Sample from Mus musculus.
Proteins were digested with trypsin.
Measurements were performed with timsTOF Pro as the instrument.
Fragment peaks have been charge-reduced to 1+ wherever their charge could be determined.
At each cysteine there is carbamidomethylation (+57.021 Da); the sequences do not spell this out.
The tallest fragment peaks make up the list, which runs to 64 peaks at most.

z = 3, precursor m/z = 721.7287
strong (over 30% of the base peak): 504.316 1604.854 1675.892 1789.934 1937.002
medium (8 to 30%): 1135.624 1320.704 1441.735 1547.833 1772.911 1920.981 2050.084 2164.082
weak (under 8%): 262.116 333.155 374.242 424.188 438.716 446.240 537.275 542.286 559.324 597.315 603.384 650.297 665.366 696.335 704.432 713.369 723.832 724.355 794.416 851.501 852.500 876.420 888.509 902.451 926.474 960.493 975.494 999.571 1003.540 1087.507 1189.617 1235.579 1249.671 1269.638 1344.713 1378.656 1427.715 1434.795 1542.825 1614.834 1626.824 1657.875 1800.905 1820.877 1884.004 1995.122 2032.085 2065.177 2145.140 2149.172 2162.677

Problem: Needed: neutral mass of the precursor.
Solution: The expression (m/z − 1.00728) × 3 evaluates to 2162.164 Da.

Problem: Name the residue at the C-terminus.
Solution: Lysine [K].

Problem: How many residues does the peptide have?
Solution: 19 amino acid residues.

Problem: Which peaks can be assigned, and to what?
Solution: y4 504.32, y5 603.38, y6 704.43, y7 851.50, y9 1135.62, y10 1249.67, y11 1320.70, y13 1547.83, y14 1604.85, y15 1675.89, y16 1789.93, y16 3+ 597.32, y17 1937.00, y18 2050.08, b3 374.24, b5 559.32, y14-NH3 2+ 794.42, y15-H2O 1657.88, y16-NH3 1772.91, y17-NH3 2+ 960.49, y18-H2O 2032.09, b13-H2O 1441.74, internal-FN 262.12, internal-FNA 333.16, internal-LFNA 446.24

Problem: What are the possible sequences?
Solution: LLFNAGNIANHFFTVPFLK
Assignment confidence: 99%